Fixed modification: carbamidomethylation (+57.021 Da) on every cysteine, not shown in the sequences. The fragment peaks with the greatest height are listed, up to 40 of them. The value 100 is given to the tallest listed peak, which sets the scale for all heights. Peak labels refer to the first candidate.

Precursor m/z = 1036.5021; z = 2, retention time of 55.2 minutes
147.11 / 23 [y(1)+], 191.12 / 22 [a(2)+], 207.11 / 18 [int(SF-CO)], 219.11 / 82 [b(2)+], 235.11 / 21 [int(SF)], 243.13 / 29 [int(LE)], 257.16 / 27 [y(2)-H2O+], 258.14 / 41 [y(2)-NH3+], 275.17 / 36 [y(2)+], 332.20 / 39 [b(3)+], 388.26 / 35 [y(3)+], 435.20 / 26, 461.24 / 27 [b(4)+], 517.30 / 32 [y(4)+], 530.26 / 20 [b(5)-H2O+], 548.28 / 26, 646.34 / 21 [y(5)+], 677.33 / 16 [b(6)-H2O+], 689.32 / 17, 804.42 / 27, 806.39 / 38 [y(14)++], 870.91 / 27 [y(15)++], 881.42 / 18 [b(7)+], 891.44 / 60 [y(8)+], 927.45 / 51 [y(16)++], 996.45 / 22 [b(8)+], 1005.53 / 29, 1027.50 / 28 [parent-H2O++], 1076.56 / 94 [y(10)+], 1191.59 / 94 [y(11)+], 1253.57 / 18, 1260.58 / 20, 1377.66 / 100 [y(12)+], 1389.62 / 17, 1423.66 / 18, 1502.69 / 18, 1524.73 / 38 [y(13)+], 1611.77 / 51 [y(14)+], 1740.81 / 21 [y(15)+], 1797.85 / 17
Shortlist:
* FALESFWDGKSSAEELQK | 99%
Modifications: none
Monoisotopic mass: 2070.9898 Da
Precursor error: -0.1 ppm
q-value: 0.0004
Neutral mass: 2070.990 Da
Order not fixed by the main ion series: F1-A2, G9-K10, S11-A13

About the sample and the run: Digest: trypsin. Recorded on Q Exactive HF.